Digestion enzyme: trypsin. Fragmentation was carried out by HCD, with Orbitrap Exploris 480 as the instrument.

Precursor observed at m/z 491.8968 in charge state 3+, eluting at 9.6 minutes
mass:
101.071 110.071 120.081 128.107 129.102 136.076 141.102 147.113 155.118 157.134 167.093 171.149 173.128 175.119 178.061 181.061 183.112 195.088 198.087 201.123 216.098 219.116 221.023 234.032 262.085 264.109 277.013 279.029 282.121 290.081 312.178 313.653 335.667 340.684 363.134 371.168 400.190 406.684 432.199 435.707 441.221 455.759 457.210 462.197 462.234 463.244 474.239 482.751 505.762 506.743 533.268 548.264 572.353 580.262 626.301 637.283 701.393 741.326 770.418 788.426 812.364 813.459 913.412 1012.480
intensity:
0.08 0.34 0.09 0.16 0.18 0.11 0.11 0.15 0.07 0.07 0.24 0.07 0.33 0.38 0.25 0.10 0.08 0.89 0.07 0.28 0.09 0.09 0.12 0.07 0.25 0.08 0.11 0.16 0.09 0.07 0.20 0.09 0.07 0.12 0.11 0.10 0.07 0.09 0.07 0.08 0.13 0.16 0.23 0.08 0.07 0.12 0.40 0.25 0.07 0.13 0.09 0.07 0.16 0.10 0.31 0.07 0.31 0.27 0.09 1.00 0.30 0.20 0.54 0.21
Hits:
- VTNM[Oxidation]VTADGQEHR (very high)
Modifications: oxidation on M4
Formula: C58H96N20O23S
Calculated mass: 1472.6678 Da
Intensity explained: 39%
Bonds covered: 10 of 12
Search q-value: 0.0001
Residues whose order the peaks leave open: V1-T2, G9-Q10
Marked peaks: 101.071 Q immonium | 110.071 H immonium | 173.128 a2+ | 175.119 y1+ | 183.112 b2-H2O+ | 201.123 b2+ | 312.178 y2+ | 313.653 y5++ | 363.134 internal-TNM[Oxidation] | 371.168 y6++ | 406.684 y7++ | 441.221 y3+ | 457.210 y8++ | 462.197 b4+ | 506.743 y9++ | 548.264 y10-CH4SO++ | 580.262 y10++ | 626.301 y5+ | 637.283 y11++ | 741.326 y6+ | 812.364 y7+ | 913.412 y8+ | 1012.480 y9+